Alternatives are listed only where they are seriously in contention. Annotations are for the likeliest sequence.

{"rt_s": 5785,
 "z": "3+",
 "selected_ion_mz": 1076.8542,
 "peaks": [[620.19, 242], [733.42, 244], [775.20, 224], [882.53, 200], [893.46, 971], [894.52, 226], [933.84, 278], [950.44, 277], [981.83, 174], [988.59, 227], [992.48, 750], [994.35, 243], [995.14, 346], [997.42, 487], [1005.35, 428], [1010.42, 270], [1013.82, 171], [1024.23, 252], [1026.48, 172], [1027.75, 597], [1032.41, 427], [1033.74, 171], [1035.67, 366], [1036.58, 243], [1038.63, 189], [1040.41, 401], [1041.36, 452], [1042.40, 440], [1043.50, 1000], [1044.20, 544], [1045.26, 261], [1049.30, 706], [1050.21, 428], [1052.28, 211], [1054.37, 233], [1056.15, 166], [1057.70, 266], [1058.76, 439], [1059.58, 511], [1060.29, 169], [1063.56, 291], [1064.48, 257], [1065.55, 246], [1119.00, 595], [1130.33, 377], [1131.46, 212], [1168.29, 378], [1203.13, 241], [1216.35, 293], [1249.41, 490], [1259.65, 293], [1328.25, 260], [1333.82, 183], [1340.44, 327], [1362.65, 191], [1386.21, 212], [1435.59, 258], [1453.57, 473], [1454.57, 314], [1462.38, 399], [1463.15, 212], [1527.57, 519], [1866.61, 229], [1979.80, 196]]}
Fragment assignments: 620.19 y5, 733.42 y6, 893.46 y7, 992.48 y8, 1063.56 y9, 1249.41 y11, 1362.65 y12, 1340.44 b12, 1453.57 b13, 1866.61 b18, 933.84 b18²⁺, 1979.80 b19, 1119.00 b22²⁺, 1168.29 b23²⁺, 1527.57 b29²⁺, 1462.38 b28-H2O²⁺, 775.20 b15-H2O²⁺ or y14²⁺, 1130.33 b10 or y21²⁺, 1435.59 b27²⁺ or b13-H2O, 894.52 y7 M+1, 1454.57 b13 M+1
Candidate: IGVPANEEC[Carbamidomethyl]C[Carbamidomethyl]PLLGGLADLDAAVC[Carbamidomethyl]LC[Carbamidomethyl]TAIR
Assignment confidence: 90%
Mods: carbamidomethylation on C9, carbamidomethylation on C10, carbamidomethylation on C24 and carbamidomethylation on C26
Formula: C135H226N38O45S4
Calculated mass: 3227.5447 Da
Cleavages seen: 10 of 29
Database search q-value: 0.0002
Precursor neutral mass: 3227.541 Da
Order taken from the database: I1-L12, G14-D18, D20-A21, C26-I29

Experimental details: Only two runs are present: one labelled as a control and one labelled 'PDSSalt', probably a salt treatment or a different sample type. The digest was prepared with trypsin. Note that fragmentation was by CID. Fragment tolerance: 0.5 m/z.